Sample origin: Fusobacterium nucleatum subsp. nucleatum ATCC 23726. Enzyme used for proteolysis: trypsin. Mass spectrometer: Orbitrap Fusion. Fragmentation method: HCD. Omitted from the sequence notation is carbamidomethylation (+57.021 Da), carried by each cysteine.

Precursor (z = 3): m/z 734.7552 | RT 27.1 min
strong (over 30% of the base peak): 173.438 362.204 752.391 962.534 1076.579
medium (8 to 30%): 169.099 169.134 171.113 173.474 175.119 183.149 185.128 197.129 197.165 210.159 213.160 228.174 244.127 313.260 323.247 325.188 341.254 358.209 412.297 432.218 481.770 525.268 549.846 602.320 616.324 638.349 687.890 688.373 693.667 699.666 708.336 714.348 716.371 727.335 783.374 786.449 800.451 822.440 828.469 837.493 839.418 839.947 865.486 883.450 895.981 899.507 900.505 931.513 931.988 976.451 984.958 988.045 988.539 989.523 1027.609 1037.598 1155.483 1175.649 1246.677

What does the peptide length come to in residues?
It contains 21 residues.

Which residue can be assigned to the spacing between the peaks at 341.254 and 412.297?
The spacing comes out at 71.043. That corresponds to alanine (A), residue mass 71.037.

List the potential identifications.
KVIALSTDKAVNPINLYGGTK
Est. probability: 0.99

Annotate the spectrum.
362.204 y4, 525.268 y5, 638.349 y6, 752.391 y7, 865.486 y8, 962.534 y9, 481.770 y9²⁺, 1076.579 y10, 1175.649 y11, 1246.677 y12, 687.890 y13²⁺, 895.981 y17²⁺, 931.513 y18²⁺, 988.045 y19²⁺, 1037.598 y20²⁺, 228.174 b2, 341.254 b3, 412.297 b4, 828.469 b8, 1027.609 b10, 210.159 b2-H2O, 323.247 b3-H2O, 313.260 a3, 171.113 internal AV, 185.128 internal IA, 213.160 internal VI, 325.188 internal NPI, 988.539 y19²⁺ M+1

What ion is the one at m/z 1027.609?
Peak at m/z 1027.609, assigned b10: the first 10 residues (KVIALSTDKA), charge 1+.

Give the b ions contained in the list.
b2, b3, b4, b8 and b10.

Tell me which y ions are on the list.
y4, y5, y6, y7, y8, y9, y10, y11, y12, y13, y17, y18, y19 and y20.

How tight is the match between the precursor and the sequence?
The error is +0.8 ppm relative to the theoretical m/z of 734.7546.